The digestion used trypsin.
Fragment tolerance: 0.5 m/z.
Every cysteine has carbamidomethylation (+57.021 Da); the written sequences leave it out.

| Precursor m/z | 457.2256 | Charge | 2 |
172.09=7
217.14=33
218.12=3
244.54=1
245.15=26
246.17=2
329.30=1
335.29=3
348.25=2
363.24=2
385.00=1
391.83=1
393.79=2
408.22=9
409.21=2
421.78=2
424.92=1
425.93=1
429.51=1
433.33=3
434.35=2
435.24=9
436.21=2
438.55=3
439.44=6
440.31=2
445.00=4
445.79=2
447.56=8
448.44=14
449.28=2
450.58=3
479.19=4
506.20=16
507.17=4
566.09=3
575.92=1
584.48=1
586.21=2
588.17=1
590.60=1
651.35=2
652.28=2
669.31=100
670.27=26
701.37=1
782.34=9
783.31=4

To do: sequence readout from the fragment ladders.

The 2+ precursor at m/z 457.2256 corresponds to a neutral mass of 912.437 Da.

y fragments, read from the C-terminus, starting with one water and one proton (19.018):
y 348.25: +329.23 = a gap, left open
y 435.24: +86.99 = S
y 506.20: +70.96 = A
y 669.31: +163.11 = Y
y 782.34: +113.03 = L/I
Step from the last y ion to MH+: 131.10 = M

b ladder as read from the N-terminus, with a proton (1.007) as the base:
b2 245.15: +244.14 = maybe D + E, or F + P, or L/I + M, or M(+15.99) + P; order not shown
b3 408.22: +163.07 = Y
b4 479.19: +70.97 = A

Result: MLYAS<gap 329.23>, incomplete where a mass is shown. Mass does not tell L from I, so L stands for either.

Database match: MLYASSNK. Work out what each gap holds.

329.23: SNK, 329.170 by calculation
The peptide's calculated mass is 912.438 Da.

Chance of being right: 99%
Assignments: {"a2": 217.14, "b2": 245.15, "y6^2+": 335.29, "y3": 348.25, "b3": 408.22, "b3 isotope": 409.21, "y4": 435.24, "y4 isotope": 436.21, "precursor-H2O^2+": 448.44, "b4": 479.19, "y5": 506.20, "y5 isotope": 507.17, "y6": 669.31, "y6 isotope": 670.27, "y7": 782.34, "y7 isotope": 783.31}